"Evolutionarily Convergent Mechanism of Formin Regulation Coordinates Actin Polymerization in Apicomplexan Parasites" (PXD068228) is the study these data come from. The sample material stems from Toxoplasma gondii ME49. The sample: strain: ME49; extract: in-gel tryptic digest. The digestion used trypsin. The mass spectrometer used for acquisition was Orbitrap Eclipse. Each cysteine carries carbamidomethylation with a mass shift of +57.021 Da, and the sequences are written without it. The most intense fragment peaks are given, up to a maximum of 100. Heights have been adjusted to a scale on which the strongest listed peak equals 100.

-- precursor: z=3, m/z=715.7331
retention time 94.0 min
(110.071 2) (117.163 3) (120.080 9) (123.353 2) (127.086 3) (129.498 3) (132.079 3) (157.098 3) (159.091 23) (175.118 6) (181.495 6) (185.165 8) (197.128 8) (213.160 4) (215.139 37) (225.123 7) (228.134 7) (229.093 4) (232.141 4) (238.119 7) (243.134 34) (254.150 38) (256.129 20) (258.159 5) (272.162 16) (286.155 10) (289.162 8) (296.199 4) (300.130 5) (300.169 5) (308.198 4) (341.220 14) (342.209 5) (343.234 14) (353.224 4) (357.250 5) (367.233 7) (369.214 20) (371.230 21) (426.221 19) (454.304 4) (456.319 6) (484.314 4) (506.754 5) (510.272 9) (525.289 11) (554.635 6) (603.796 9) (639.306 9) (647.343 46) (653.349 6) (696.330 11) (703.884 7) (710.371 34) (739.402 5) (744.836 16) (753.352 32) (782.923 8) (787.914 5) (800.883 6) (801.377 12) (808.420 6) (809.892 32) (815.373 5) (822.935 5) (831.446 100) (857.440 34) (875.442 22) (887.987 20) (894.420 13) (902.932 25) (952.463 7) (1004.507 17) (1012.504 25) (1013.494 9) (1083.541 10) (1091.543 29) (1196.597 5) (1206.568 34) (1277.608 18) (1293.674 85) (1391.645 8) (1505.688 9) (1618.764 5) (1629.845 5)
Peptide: GTLVLPSALPLAHGCLEALGR
Probability correct: 0.99
PTMs: only the fixed ones
Calculated mass: 2144.1776 Da
Error: -0.1 ppm
Bonds covered: 12 of 20
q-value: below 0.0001
Source protein: V-type proton ATPase subunit a (TGME49_232830, A0A125YQ93)
Residues: 12-32
Peaks accounted for: 831.446 y16(2+) | 1293.674 y12 | 647.343 y12(2+) | 254.150 b3-H2O | 215.139 TL internal | 857.440 y8-H2O | 1012.504 y9 | 875.442 y8 | 371.230 b4 | 256.129 PSA internal | 887.987 y17(2+) | 369.214 LPSA internal | 272.162 b3 | 343.234 a4 | 1083.541 y10 | 185.165 LV-CO internal | 197.128 TL-H2O internal | 782.923 y15(2+) | 238.119 PSA-H2O internal | 703.884 y13(2+) | 175.118 y1 | 456.319 a5 | 506.754 y9(2+) | 739.402 y14(2+) | 822.935 y16-NH3(2+) | 484.314 b5 | 213.160 LV internal | 232.141 y2 | 110.071 imm. H
Apparently also in the isolation window: ELVWLNNADSFFGQVHNR (3+, m/z 716.02): 243.134 b2 | 289.162 y2 | 426.221 y3 | 525.289 y4 | 653.349 y5 | 710.371 y6 | 1004.507 y8 | 1091.543 y9 | 1206.568 y10 | 1277.608 y11 | 1391.645 y12 | 1505.688 y13